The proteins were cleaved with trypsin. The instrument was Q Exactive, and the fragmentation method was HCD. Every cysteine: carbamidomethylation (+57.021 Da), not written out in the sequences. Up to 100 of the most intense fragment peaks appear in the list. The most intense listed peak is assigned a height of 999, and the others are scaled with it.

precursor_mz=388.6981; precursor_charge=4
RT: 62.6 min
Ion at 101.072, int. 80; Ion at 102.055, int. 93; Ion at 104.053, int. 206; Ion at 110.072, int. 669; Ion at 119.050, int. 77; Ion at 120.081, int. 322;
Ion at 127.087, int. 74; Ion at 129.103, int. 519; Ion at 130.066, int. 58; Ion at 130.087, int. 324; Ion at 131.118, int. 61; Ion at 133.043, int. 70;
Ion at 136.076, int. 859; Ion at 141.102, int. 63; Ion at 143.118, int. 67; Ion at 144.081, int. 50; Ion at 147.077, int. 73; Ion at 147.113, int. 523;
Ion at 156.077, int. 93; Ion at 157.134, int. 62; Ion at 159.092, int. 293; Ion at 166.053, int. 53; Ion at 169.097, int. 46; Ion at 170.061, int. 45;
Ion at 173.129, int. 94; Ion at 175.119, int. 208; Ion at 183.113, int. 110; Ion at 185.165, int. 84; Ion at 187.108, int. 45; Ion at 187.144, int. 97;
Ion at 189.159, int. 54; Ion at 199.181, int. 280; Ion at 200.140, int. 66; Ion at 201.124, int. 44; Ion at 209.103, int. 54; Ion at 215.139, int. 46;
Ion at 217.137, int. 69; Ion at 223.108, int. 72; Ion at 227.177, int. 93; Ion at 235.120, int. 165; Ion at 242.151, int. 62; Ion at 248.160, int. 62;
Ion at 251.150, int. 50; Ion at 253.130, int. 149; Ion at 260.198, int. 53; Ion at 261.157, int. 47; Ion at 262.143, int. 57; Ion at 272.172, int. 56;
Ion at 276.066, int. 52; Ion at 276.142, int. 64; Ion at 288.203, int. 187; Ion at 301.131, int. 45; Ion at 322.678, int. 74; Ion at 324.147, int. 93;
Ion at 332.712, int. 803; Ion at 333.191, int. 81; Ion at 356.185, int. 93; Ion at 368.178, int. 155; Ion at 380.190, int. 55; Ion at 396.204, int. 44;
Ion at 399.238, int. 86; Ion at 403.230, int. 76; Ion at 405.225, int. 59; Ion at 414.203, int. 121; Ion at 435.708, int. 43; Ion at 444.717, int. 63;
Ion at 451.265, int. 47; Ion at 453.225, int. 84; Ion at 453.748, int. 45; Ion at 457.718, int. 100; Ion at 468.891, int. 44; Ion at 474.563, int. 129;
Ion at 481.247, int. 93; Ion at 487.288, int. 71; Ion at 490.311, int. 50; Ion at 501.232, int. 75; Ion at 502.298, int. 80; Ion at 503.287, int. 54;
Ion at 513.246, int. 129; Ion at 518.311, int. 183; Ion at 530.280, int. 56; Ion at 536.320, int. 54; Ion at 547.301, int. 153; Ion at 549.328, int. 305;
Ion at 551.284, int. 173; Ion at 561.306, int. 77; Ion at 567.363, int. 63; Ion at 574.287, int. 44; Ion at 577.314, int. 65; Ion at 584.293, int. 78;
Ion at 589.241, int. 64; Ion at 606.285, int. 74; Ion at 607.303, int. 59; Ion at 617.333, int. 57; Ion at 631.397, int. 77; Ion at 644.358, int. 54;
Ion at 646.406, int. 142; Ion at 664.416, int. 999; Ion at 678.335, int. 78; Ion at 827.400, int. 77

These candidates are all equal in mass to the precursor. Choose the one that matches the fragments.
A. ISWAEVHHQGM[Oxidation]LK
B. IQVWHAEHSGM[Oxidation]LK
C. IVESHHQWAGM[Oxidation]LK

B. The counts of b and y ions that match are 3 for A, 7 for B and 3 for C.

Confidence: 99%
What each peak is:
immonium Q	101.072
immonium E	102.055
immonium M	104.053
immonium H	110.072
y1-H2O	129.103
y1-NH3	130.087
y1	147.113
immonium W	159.092
b2	242.151
y2	260.198
y8-H2O(2+)	435.708
y8(2+)	444.717
y9-CH4SO(2+)	481.247
y5-CH4SO	487.288
y9(2+)	513.246
y5	551.284
y10-CH4SO(2+)	574.287
y10(2+)	606.285